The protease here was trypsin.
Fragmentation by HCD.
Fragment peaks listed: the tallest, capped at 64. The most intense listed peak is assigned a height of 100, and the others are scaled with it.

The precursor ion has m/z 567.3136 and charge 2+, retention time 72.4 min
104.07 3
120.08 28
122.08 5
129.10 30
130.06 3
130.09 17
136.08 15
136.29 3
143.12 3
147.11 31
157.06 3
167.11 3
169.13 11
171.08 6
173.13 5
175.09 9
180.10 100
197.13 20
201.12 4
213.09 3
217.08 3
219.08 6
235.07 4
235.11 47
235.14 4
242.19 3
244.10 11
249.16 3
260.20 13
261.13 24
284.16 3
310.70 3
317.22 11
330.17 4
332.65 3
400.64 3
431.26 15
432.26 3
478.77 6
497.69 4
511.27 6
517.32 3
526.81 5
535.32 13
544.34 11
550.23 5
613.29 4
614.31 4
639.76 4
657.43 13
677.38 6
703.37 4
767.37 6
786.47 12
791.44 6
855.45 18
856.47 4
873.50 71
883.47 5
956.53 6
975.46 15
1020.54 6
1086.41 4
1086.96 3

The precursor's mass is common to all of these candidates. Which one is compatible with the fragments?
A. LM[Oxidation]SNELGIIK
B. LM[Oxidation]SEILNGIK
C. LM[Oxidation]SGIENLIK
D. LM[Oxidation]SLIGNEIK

Option: B; peptide: LM[Oxidation]SEILNGIK. Ion types: b and y; matched: 6 for A, 11 for B, 6 for C and 6 for D.

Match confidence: 0.99
Peak assignments:
129.10  y1-H2O
130.09  y1-NH3
147.11  y1
197.13  b2-CH4SO
242.19  y2-H2O
260.20  y2
261.13  b2
284.16  b3-CH4SO
317.22  y3
330.17  SEI internal
431.26  y4
535.32  parent-CH4SO²⁺
544.34  y5
657.43  y6
703.37  b6
786.47  y7
856.47  y8-NH3
873.50  y8
1020.54  y9